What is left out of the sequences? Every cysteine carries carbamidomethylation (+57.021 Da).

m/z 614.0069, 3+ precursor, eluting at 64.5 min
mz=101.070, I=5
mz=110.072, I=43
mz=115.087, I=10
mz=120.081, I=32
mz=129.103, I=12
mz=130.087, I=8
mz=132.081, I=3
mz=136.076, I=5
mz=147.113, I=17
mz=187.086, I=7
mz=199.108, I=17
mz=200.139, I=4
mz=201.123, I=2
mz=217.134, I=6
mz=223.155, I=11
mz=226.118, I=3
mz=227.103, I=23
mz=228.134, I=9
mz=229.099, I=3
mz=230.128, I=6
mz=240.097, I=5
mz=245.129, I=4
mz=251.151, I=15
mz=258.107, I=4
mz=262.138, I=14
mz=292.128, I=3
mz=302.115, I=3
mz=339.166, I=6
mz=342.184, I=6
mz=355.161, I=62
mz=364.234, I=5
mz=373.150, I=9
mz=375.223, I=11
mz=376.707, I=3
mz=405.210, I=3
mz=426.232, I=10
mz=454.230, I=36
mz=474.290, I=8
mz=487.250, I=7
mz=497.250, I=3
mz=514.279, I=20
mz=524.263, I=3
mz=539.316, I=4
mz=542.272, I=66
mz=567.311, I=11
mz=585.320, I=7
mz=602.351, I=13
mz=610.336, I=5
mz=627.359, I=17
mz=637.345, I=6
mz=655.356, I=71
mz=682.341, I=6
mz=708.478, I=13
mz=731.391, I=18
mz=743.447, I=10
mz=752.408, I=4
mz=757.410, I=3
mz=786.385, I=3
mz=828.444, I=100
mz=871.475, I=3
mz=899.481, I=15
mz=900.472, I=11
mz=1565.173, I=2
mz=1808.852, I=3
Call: SGFIHIPFLPEQVIDK, 0.99
Modified residues: none
Precursor error: +3.1 ppm
Explained intensity: 84%
Bond coverage: 13 of 15
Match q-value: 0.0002
Observed mass: 1838.999 Da
Order not shown by the fragments: S1-F3
Fragment matches:
147.113,y(1)
262.138,y(2)
375.223,y(3)
474.290,y(4)
602.351,y(5)
731.391,y(6)
828.444,y(7)
292.128,b(3)
405.210,b(4)
542.272,b(5)
655.356,b(6)
752.408,b(7)
376.707,b(7) 2+
899.481,b(8)
129.103,y(1)-H2O
130.087,y(1)-NH3
585.320,y(5)-NH3
524.263,b(5)-H2O
637.345,b(6)-H2O
514.279,a(5)
627.359,a(6)
871.475,a(8)
199.108,internal PE-CO
200.139,internal QV-CO
217.134,internal PF-CO
223.155,internal IH-CO
227.103,internal PE
228.134,internal QV
240.097,internal EQ-H2O
245.129,internal PF
251.151,internal IH
258.107,internal EQ
355.161,internal PEQ
364.234,internal IHI
454.230,internal PEQV
567.311,internal PEQVI
682.341,internal PEQVID
101.070,imm(Q)
110.072,imm(H)
120.081,imm(F)

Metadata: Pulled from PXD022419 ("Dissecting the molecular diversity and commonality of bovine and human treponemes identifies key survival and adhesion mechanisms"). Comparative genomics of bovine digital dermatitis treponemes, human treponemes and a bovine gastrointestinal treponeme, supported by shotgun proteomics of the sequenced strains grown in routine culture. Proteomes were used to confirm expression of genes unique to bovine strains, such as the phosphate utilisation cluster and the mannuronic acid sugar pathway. Sample conditions: organism: Treponema pedis; material: cell pellet. Peptides were generated by digestion with trypsin. The instrument used was Q Exactive.